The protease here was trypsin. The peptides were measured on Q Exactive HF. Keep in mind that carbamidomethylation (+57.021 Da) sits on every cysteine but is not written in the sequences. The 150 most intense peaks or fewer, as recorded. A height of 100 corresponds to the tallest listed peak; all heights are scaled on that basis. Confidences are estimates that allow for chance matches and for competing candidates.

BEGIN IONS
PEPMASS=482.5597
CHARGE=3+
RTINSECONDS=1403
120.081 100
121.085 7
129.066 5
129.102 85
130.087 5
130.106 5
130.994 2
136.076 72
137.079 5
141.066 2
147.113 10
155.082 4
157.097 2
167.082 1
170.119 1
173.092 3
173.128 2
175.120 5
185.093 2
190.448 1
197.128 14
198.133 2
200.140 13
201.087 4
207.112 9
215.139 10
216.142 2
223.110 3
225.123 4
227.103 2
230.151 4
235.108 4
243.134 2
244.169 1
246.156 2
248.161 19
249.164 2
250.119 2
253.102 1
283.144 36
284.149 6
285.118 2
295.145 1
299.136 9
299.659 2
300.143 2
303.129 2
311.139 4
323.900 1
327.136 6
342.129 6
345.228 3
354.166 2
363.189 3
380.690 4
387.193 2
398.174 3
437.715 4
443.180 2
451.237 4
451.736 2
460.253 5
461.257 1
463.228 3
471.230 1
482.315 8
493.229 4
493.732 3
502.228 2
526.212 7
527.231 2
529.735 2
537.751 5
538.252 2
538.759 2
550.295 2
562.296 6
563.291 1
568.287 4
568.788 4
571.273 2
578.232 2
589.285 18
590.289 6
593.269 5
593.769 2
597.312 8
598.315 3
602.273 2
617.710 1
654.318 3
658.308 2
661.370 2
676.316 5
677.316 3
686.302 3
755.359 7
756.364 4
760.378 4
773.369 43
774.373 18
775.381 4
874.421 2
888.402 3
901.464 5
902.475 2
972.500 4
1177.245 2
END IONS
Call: ELEAENYHDVAR - 99%
Elemental formula: C61H92N18O23 | Precursor error: -0.7 ppm | Intensity explained: 23% | Backbone bonds with an ion: 10 of 11 | Observed mass: 1444.657 Da | Order not shown by the fragments: E1-L2
What each peak is: Y immonium (136.076); a2 (215.139); y5 (597.312); y4 (460.253); y10-H2O++ (593.269); Y immonium isotope (137.079); y1 (175.120); y9++ (537.751); y8-H2O++ (493.229); y6 (760.378); y7++ (437.715); b2-H2O (225.123); y6++ (380.690); b6 (686.302); y8-H2O++ isotope (493.732); y3 (345.228); y5 isotope (598.315); y9++ isotope (538.252); b3-H2O (354.166); y2 (246.156); y7 (874.421); a6 (658.308); a2 isotope (216.142); y10++ (602.273); y10-H2O++ isotope (593.769); y9++ 2nd isotope (538.759); b2 (243.134); y8++ (502.228); y4 isotope (461.257)